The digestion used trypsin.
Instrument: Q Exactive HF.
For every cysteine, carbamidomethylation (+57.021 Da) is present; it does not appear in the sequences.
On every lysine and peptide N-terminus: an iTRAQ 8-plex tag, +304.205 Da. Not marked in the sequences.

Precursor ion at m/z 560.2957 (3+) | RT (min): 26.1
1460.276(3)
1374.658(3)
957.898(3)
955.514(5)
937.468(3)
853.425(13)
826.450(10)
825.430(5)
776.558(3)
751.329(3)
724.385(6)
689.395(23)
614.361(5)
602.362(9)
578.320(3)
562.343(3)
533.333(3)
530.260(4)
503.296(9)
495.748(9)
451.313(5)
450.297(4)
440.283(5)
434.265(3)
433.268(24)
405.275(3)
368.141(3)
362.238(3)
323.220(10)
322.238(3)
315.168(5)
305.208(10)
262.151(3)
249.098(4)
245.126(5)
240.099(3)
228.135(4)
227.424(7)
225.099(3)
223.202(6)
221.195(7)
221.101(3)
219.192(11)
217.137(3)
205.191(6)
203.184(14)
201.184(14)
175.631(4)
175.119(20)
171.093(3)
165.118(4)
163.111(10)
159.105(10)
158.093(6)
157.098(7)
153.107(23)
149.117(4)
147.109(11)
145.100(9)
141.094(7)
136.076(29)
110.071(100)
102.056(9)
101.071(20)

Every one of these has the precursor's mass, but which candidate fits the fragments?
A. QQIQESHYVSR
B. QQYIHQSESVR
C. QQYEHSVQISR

The answer is QQYEHSVQISR, option C.

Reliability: firm, 99%
What each peak is: 101.071: immonium Q, 102.056: immonium E, 110.071: immonium H, 136.076: immonium Y, 158.093: y1-NH3, 175.119: y1, 225.099: internal HS, 228.135: internal VQ, 245.126: y2-NH3, 262.151: y2, 315.168: internal SVQ, 405.275: a1, 433.268: b1, 495.748: b5^2+, 503.296: y4, 530.260: b6-H2O^2+, 533.333: a2, 602.362: y5, 689.395: y6, 724.385: b3, 826.450: y7, 853.425: b4, 937.468: y8-H2O, 955.514: y8